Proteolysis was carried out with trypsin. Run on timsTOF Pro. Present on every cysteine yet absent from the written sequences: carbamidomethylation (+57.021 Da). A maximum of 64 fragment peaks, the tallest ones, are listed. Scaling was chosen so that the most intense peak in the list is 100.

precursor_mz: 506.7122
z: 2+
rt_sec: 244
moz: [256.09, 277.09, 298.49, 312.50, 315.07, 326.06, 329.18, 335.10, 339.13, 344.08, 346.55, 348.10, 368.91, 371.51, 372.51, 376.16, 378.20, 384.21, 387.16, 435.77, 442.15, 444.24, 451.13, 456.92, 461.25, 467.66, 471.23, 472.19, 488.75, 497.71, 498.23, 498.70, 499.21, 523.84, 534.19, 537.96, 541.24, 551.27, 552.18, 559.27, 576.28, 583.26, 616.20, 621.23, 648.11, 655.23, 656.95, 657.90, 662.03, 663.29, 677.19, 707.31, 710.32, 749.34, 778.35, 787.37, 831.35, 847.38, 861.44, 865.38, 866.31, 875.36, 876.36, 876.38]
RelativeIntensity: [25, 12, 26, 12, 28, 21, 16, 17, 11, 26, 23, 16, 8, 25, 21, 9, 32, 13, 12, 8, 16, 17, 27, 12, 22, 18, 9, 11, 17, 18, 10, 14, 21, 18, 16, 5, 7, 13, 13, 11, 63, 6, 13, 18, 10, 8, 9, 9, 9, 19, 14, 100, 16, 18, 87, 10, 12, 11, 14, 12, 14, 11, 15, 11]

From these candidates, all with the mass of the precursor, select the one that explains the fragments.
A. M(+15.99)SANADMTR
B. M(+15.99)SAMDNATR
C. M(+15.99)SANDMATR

It's B: M(+15.99)SAMDNATR. Matching the b and y ions to the spectrum gives 3 for A, 6 for B and 3 for C.

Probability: 0.99
Explained peaks: 461.25 (y4); 497.71 (precursor-H2O 2+); 552.18 (b5); 576.28 (y5); 707.31 (y6); 778.35 (y7); 847.38 (y8-H2O); 865.38 (y8)